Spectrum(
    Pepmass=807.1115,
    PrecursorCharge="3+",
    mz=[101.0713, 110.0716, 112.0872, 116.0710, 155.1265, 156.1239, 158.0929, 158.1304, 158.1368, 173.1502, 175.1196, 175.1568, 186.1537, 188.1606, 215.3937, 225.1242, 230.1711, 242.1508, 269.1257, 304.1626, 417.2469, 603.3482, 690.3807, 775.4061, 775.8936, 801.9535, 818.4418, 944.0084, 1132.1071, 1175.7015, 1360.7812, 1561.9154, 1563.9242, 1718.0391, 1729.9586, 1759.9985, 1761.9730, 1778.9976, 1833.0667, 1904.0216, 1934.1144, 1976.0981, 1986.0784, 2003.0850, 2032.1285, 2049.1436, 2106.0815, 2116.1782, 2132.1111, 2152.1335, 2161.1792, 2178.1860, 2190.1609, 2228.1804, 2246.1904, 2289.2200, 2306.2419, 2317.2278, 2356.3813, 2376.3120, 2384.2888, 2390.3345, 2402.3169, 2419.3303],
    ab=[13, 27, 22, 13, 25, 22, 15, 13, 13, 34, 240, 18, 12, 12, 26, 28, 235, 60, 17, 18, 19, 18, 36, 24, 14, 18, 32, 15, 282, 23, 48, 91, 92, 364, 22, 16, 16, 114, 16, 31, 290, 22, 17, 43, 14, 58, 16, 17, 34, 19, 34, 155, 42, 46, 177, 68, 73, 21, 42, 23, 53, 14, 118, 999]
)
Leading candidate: LQEDTDK[TMT6plex]ANK[TMT6plex]QSSVLER (confidence 99%)
Modifications: a TMT 6/10/11-plex tag on K7 and a TMT 6/10/11-plex tag on K10
Chemical formula: C96[13C]8H177N27[15N]2O36
Theoretical neutral mass: 2418.3120 Da
Precursor error: +0.3 ppm
Bond coverage: 15 of 16
Source protein: Nucleoprotein TPR (TPR, P12270)
Protein positions: 468-484
Species: Homo sapiens
Observed mass: 2418.313 Da
Explained peaks: 175.1196 = y1; 304.1626 = y2; 417.2469 = y3; 603.3482 = y5; 690.3807 = y6; 818.4418 = y7; 1175.7015 = y8; 1360.7812 = y10; 1718.0391 = y11; 1833.0667 = y12; 1934.1144 = y13; 2049.1436 = y14; 2178.1860 = y15; 2306.2419 = y16; 242.1508 = b2; 1729.9586 = b11; 1904.0216 = b13; 2003.0850 = b14; 2116.1782 = b15; 158.0929 = y1-NH3; 2032.1285 = y14-NH3; 2289.2200 = y16-NH3; 225.1242 = b2-NH3; 944.0084 = b13-NH3(2+); 1986.0784 = b14-NH3; 2228.1804 = b16-NH3; 2419.3303 = parent; 101.0713 = imm. Q; 112.0872 = imm. R-NH3; 230.1711 = whole tag

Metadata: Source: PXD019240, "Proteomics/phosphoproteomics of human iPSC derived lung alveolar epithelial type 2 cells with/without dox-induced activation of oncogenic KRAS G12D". Sample from Homo sapiens. Sample details: strain: iPSC line with NKX2-1 GFP and SFTPC tdTomato reporters; material: iPSC-derived alveolar epithelial type 2 cells; genotype: doxycycline-inducible KRAS G12D in AAVS1; extract: whole proteome; tmt mix: doxycycline vs vehicle. Proteolysis was carried out with trypsin. Run on Q Exactive HF-X. These are deconvoluted peaks, so an ion of higher charge, the precursor included, can appear at its 1+ m/z.